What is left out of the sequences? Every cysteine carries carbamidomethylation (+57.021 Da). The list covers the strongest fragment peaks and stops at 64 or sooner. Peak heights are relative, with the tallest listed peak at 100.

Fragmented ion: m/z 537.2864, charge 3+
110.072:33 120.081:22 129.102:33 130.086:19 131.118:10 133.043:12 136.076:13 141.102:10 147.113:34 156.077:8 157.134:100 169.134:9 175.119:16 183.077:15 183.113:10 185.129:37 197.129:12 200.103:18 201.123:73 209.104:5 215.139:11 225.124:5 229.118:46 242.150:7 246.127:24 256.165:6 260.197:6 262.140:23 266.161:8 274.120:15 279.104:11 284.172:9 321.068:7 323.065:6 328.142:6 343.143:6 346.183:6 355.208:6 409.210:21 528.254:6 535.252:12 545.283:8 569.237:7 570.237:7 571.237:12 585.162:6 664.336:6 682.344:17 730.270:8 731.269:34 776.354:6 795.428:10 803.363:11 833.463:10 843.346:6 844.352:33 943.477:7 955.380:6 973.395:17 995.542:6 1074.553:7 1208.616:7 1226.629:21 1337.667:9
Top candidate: AIAQSGSSLLHW(kyn)AHK (prob. 0.90)
PTMs: oxidation to kynurenine on W12
Formula: C71H112N22O21
Precursor mass error: +0.1 ppm
Share of listed intensity explained: 37%
Identified fragments: y1+ +K 147.113 | y2+ +H 284.172 | y3+ +A 355.208 | y4+ +W(kyn) 545.283 | y5+ +H 682.344 | y6+ +L 795.428 | y8+ +SL 995.542 | y11+ +SGS 1226.629 | b2+ +AI 185.129 | b3+ +A 256.165 | y1-H2O+ 129.102 | y1-NH3+ 130.086 | y2-H2O+ 266.161 | y4-NH3+ 528.254 | y11-H2O+ 1208.616 | y12-NH3+ 1337.667 | a2+ 157.134 | imm(H) 110.072

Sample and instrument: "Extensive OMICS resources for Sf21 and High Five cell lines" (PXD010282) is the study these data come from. Species in the dataset: Spodoptera frugiperda and Trichoplusia ni. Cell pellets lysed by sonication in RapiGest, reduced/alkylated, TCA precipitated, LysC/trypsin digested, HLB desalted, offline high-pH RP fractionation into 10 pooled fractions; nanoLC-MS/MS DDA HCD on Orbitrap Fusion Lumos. Sample details: strain: Sf21; material: cells; extract: tryptic peptides, high pH reversed-phase prefractionated; method: MaxQuant Andromeda peak list, HCD FTMS. Digest: trypsin. Multiply charged fragments may be listed at their singly charged m/z, since the data were charge-deconvoluted.